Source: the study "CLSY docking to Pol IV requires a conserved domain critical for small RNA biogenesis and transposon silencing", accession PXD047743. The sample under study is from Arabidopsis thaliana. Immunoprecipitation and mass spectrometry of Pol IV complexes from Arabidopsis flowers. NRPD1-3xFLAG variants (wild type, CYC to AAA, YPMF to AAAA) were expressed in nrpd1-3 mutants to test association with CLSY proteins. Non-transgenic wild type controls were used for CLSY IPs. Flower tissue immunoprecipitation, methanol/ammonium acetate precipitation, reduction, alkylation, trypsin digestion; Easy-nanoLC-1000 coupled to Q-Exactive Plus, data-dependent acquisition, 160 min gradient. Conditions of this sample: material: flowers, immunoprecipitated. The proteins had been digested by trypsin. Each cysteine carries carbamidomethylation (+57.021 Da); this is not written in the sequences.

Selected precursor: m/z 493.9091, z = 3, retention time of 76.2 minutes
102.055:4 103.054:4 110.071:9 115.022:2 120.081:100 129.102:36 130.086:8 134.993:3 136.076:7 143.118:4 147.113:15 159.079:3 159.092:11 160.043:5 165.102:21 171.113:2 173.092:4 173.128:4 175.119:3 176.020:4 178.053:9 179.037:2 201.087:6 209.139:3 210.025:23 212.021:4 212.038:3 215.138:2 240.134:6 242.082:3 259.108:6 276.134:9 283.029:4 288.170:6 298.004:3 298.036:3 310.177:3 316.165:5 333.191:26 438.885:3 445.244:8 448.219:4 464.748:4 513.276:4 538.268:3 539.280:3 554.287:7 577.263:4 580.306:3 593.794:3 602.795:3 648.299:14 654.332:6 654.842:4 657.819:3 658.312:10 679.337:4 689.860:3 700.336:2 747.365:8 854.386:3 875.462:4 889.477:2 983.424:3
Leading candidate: FQEAEKVAEDWK (0.99)
PTMs: none
Chemical formula: C67H98N16O22
Bonds covered: 8 of 11
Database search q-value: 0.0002
Measured neutral mass: 1478.705 Da
Residues the ladder does not order: F1-Q2, E3-E5
Fragment ions:
| m/z | ion |
|---|---|
| 120.081 | imm F |
| 129.102 | y1-H2O |
| 333.191 | y2 |
| 147.113 | y1 |
| 648.299 | y5 |
| 159.092 | imm W |
| 276.134 | b2 |
| 130.086 | y1-NH3 |
| 747.365 | y6 |
| 201.087 | int EA |
| 259.108 | b2-NH3 |
| 316.165 | y2-NH3 |
| 102.055 | imm E |
| 143.118 | int VA-CO |
| 448.219 | y3 |
| 173.092 | int EA-CO |
| 577.263 | y4 |
| 875.462 | y7 |
| 602.795 | y10^2 |
| 657.819 | y11-H2O^2 |
| 593.794 | y10-H2O^2 |
| 171.113 | int VA |